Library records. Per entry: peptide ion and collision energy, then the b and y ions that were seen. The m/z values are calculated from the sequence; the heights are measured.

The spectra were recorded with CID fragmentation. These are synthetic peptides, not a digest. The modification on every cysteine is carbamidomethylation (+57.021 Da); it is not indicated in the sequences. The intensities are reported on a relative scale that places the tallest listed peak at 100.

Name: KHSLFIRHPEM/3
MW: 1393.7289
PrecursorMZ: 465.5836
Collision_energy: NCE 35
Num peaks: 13
150.058 3 y1+
363.719 1 b6++
376.154 17 y3+
391.703 1 y6++
441.769 3 b7++
510.299 28 b8++
513.213 1 y4+
521.779 3 y8++
558.825 8 b9++
565.295 9 y9++
623.346 18 b10++
633.824 100 y10++
669.314 2 y5+

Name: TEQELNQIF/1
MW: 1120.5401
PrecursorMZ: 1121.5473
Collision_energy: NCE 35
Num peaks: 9
488.199 2 b4+
521.272 2 y4+
601.283 6 b5+
634.356 2 y5+
715.326 7 b6+
763.398 2 y6+
843.384 28 b7+
891.457 6 y7+
956.468 100 b8+

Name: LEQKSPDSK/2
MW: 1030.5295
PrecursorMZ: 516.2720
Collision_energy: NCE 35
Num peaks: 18
234.145 77 y2+
243.134 17 b2+
267.132 2 y5++
293.663 11 b5++
371.193 11 b3+
395.209 21 y7++
443.219 6 b8++
446.225 15 y4+
459.730 11 y8++
499.287 53 b4+
533.257 32 y5+
586.320 11 b5+
661.352 21 y6+
683.372 2 b6+
789.410 45 y7+
798.399 100 b7+
885.431 6 b8+
918.453 26 y8+

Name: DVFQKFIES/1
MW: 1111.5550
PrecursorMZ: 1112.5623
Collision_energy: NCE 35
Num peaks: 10
362.171 3 b3+
490.230 12 b4+
618.325 14 b5+
623.340 13 y5+
751.398 6 y6+
765.393 72 b6+
878.477 100 b7+
898.467 11 y7+
997.535 11 y8+
1007.520 96 b8+

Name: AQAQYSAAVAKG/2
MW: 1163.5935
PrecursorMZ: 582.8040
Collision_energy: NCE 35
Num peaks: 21
200.103 25 b2+
204.134 6 y2+
271.140 11 b3+
275.171 22 y3+
374.240 12 y4+
399.199 8 b4+
445.277 11 y5+
483.256 8 y10++
516.314 12 y6+
545.288 9 b11++
547.285 4 y11++
562.262 12 b5+
603.346 26 y7+
649.294 5 b6+
720.331 6 b7+
766.409 44 y8+
791.368 10 b8+
890.437 31 b9+
894.468 28 y9+
961.474 27 b10+
965.505 100 y10+

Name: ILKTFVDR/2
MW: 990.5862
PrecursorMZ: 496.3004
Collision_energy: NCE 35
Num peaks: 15
175.119 9 y1+
227.175 9 b2+
290.146 2 y2+
355.270 7 b3+
383.216 100 y6++
389.214 7 y3+
439.758 29 y7++
456.318 13 b4+
536.283 27 y4+
603.386 3 b5+
637.330 88 y5+
702.455 2 b6+
765.425 53 y6+
817.482 12 b7+
878.509 4 y7+

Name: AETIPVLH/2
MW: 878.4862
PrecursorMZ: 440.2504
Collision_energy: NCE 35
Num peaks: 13
156.077 2 y1+
201.087 40 b2+
233.145 1 y4++
269.161 1 y2+
302.135 13 b3+
340.211 5 y6++
368.229 1 y3+
404.732 3 y7++
415.219 36 b4+
465.282 100 y4+
512.271 1 b5+
578.366 16 y5+
679.414 94 y6+

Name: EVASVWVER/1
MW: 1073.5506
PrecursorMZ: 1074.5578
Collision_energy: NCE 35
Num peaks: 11
387.187 2 b4+
403.230 3 y3+
486.256 5 b5+
589.309 12 y4+
672.335 12 b6+
688.378 11 y5+
771.404 10 b7+
775.410 12 y6+
846.447 9 y7+
900.446 4 b8+
945.515 100 y8+

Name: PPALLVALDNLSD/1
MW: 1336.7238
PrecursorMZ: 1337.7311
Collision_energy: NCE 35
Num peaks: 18
379.234 4 b4+
448.204 1 y4+
492.318 18 b5+
563.231 14 y5+
591.386 38 b6+
662.424 32 b7+
676.315 5 y6+
747.352 9 y7+
775.508 30 b8+
846.420 3 y8+
890.535 85 b9+
959.504 13 y9+
1004.578 26 b10+
1072.589 7 y10+
1117.662 79 b11+
1143.626 3 y11+
1204.694 100 b12+
1240.678 3 y12+

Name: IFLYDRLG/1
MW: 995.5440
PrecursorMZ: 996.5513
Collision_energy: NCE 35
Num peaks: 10
345.224 55 y3+
374.244 11 b3+
460.251 3 y4+
537.307 2 b4+
623.315 5 y5+
652.334 5 b5+
736.399 9 y6+
808.435 100 b6+
883.467 5 y7+
921.519 28 b7+